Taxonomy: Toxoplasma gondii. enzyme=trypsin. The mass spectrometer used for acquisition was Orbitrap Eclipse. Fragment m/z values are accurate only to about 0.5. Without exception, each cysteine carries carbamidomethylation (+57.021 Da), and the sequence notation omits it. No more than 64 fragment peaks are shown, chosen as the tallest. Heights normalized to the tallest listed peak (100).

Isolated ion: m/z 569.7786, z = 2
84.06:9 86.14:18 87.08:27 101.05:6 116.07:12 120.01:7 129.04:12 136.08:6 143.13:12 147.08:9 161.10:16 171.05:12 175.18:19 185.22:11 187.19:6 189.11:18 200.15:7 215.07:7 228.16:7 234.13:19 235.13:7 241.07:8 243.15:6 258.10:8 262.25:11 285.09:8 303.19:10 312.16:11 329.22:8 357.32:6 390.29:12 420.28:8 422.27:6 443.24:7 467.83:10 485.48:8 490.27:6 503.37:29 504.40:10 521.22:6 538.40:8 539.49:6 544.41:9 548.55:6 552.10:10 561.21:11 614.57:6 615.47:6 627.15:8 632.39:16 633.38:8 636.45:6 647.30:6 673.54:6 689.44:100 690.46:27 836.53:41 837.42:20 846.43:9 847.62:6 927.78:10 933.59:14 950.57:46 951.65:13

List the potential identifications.
STNFGELQSR
Confidence: 0.99

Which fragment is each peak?
y6 (689.44), y8 (950.57), y7 (836.53), y4 (503.37), y6 iso1 (690.46), y7 iso1 (837.42), y1 (175.18), b2 (189.11), imm(L/I) (86.14), y5 (632.39), a2 (161.10), y8 iso1 (951.65), y3 (390.29), b2-H2O (171.05), y2 (262.25), y4 iso1 (504.40), b3 (303.19), y5 iso1 (633.38), b3-H2O (285.09), imm(F) (120.01), y5-NH3 (615.47), a4 (422.27), b5-NH3 (490.27), b6 (636.45)

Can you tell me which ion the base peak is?
You are looking at y6 at m/z 689.44, which corresponds to the last 6 residues (GELQSR), charge 1+.

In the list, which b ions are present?
b2, b3 and b6.